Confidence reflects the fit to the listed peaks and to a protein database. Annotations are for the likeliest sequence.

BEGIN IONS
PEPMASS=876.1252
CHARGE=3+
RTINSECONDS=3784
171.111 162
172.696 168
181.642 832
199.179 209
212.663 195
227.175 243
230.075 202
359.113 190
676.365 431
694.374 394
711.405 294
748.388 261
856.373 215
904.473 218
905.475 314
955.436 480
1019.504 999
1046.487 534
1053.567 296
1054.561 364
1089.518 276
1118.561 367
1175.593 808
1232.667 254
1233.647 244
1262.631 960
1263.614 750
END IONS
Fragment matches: 676.365 is y6; 904.473 is y8; 1019.504 is y9; 1118.561 is y10; 1175.593 is y11; 1262.631 is y12; 227.175 is b2; 711.405 is b7; 1053.567 is b10; 694.374 is b7-NH3; 1233.647 is b12-H2O; 199.179 is a2; 171.111 is internal GL; 230.075 is internal ND; 1054.561 is b10 iso1
Best hit: ILAENGLINDPTLSGVDDLGDLMLK
Certainty: fairly high, 90%
Mods: none; Chemical formula: C114H192N28O40S; Monoisotopic mass: 2625.3571 Da; Intensity explained: 58%; Cleavages seen: 9 of 24; Protein match: Histone deacetylase HDA1 (HDA1, P53973); Protein positions: 96-120; Species: Saccharomyces cerevisiae; Measured neutral mass: 2625.354 Da; Order taken from the database: A3-L7, I8-D10, P11-L13, D18-L19, G20-K25

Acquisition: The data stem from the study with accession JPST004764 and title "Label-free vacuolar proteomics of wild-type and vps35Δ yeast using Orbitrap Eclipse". Sample organism: Saccharomyces cerevisiae. The sample: strain: BY4741; material: isolated vacuoles; genotype: vps35 deletion; time: stationary phase. Proteins were digested with trypsin. Setup: Orbitrap Eclipse, HCD.